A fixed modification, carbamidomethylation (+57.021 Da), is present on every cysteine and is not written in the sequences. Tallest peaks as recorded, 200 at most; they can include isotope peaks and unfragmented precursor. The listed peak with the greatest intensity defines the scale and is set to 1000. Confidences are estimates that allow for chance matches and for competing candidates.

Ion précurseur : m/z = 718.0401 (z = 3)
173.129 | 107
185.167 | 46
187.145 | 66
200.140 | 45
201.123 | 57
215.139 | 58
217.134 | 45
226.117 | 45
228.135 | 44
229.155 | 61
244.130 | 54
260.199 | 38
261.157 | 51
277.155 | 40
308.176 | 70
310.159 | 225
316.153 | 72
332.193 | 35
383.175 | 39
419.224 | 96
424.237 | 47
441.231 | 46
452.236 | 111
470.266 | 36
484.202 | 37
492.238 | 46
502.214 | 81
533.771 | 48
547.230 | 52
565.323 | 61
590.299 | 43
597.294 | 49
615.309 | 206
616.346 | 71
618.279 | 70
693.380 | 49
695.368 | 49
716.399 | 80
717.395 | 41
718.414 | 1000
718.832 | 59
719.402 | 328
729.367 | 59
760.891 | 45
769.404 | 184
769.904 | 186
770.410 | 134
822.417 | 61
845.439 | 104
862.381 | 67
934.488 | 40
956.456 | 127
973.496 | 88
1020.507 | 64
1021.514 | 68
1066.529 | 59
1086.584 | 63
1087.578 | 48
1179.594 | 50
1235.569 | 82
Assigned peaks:
b5 615.309
y12²⁺ iso1 769.904
y12²⁺ 769.404
y12²⁺ iso2 770.410
y9-NH3 956.456
internal PK(+226.08) 452.236
y8 845.439
y4 419.224
y9 973.496
b4 502.214
y7 716.399
y6²⁺ 308.176
y10 1086.584
internal PK(+226.08)IQE 822.417
b7 1066.529
y2-NH3 201.123
b2 244.130
b8 1179.594
b5-H2O 597.294
internal PK(+226.08)IQ 693.380
b7²⁺ 533.771
y10 iso1 1087.578
internal PK(+226.08)-CO 424.237
b2-H2O 226.117
y2-H2O 200.140
y12-NH3²⁺ 760.891
b8²⁺ 590.299
b4-H2O 484.202
y3 332.193
Peptide call: DKEEIPK(+226.08)IQETPVSNAK (90%)
Modified residues: biotinylation on K7 | Monoisotopic mass: 2151.0882 Da | Precursor error: +4.8 ppm | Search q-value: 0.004 | Neutral mass: 2151.098 Da | Order not shown by the fragments: D1-K2, P6-K7, P12-V13, N15-K17

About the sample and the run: Peptides were generated by digestion with trypsin. Fragmentation type: HCD.